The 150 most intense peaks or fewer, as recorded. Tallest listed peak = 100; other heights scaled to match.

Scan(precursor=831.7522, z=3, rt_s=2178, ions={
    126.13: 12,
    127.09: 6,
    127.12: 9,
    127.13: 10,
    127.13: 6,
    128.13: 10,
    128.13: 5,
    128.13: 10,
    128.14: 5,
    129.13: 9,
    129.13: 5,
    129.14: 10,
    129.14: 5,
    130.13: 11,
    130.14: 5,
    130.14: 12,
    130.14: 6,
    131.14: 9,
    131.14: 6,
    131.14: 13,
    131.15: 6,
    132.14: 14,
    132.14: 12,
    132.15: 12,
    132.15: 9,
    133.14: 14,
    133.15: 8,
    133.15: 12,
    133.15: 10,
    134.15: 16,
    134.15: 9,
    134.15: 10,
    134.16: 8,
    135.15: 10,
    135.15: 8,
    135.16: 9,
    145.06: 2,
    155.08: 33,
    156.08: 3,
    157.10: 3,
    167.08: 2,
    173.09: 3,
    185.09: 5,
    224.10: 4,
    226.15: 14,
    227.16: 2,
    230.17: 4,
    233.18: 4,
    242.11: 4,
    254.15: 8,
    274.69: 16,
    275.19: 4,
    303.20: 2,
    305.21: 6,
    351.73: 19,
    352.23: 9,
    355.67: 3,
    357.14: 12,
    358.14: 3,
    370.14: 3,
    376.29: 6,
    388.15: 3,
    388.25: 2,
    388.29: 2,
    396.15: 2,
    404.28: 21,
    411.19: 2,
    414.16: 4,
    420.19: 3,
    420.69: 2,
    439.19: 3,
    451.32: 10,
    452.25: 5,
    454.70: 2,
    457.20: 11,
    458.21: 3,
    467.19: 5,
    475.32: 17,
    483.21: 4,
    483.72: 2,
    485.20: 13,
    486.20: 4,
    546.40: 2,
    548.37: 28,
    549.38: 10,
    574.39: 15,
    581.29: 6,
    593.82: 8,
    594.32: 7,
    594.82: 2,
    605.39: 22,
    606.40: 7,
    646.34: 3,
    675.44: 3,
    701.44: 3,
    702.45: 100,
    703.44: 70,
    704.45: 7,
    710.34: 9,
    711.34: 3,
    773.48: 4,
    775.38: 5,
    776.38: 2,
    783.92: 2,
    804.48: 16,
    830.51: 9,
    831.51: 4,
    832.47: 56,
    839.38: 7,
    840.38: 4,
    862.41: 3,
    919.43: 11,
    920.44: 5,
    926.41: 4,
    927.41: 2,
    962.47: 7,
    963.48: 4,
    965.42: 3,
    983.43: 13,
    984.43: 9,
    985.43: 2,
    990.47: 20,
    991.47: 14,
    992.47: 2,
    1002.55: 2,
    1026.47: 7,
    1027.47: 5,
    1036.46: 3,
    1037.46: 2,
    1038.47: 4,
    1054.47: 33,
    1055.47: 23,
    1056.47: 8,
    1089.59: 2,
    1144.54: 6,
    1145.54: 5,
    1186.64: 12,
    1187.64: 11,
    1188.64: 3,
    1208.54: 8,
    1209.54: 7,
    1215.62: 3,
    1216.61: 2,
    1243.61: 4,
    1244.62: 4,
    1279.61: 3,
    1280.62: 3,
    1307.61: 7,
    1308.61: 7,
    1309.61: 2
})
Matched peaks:
702.45,y4
1054.47,b7
155.08,internal PG
548.37,y2
1055.47,b7 isotope
605.39,y3
990.47,b7-CH4SO
351.73,y4++
134.15,reporter ion
274.69,y2++
133.14,reporter ion
132.14,reporter ion
991.47,b7-CH4SO isotope
485.20,internal PSGN[+0.9840]GA
131.14,reporter ion
983.43,b6
132.15,reporter ion
133.15,reporter ion
1186.64,y10
357.14,internal PSGN[+0.9840]
126.13,reporter ion
130.14,reporter ion
132.14,reporter ion
1187.64,y10 isotope
130.13,reporter ion
919.43,b6-CH4SO
451.32,y1
128.13,reporter ion
128.13,reporter ion
127.13,reporter ion
135.15,reporter ion
549.38,y2 isotope
133.15,reporter ion
129.14,reporter ion
134.15,reporter ion
127.12,reporter ion
134.15,reporter ion
135.16,reporter ion
129.13,reporter ion
131.14,reporter ion
710.34,b3
352.23,y4++ isotope
984.43,b6 isotope
132.15,reporter ion
134.16,reporter ion
135.15,reporter ion
593.82,y10++
254.15,internal PGV
1208.54,b9
133.15,reporter ion
1056.47,b7 2nd isotope
1308.61,b10 isotope
606.40,y3 isotope
1209.54,b9 isotope
594.32,y10++ isotope
1026.47,a7
839.38,b4
1307.61,b10
305.21,intact tag
127.13,reporter ion
1144.54,b9-CH4SO
127.09,internal PG-CO
581.29,b2
131.15,reporter ion
130.14,reporter ion
131.14,reporter ion
452.25,b1
130.14,reporter ion
920.44,b6-CH4SO isotope
129.14,reporter ion
1145.54,b9-CH4SO isotope
185.09,internal PS
128.14,reporter ion
1027.47,a7 isotope
775.38,b4-CH4SO
129.13,reporter ion
128.13,reporter ion
414.16,internal PSGN[+0.9840]G
1243.61,b10-CH4SO
1244.62,b10-CH4SO isotope
926.41,b5
275.19,y2++ isotope
773.48,y5
486.20,internal PSGN[+0.9840]GA isotope
840.38,b4 isotope
242.11,internal PSG
224.10,internal PSG-H2O
646.34,b3-CH4SO
862.41,b5-CH4SO
711.34,b3 isotope
1036.46,b7-H2O
1279.61,a10
358.14,internal PSGN[+0.9840] isotope
965.42,b6-H2O
156.08,internal PG isotope
1188.64,y10 2nd isotope
157.10,internal GV
1280.62,a10 isotope
992.47,b7-CH4SO 2nd isotope
303.20,y3++
927.41,b5 isotope
145.06,internal SG
1037.46,b7-H2O isotope
985.43,b6 2nd isotope
1309.61,b10 2nd isotope
167.08,internal PS-H2O
1002.55,y8
776.38,b4-CH4SO isotope
1089.59,y9
594.82,y10++ 2nd isotope
Rank 1: [+304.2071]-M[+15.9949]EEESGAPGVPSGN[+0.9840]GAPGPK[+304.2071]
Match confidence: fairly confident
Elemental formula: C93[13C]14H171N23[15N]4O38S
Monoisotopic mass: 2492.2350 Da
Intensity explained: 75%
Cleavages seen: 16 of 19
Source protein: Heterogeneous nuclear ribonucleoprotein M (HNRNPM, P52272)
Location: 18-37
Organism: Homo sapiens
Observed mass: 2492.235 Da

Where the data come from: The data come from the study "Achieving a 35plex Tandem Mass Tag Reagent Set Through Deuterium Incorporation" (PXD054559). Species: Homo sapiens. Sample conditions: material: cells. Proteins were subjected to digestion with trypsin. Fragmentation = HCD.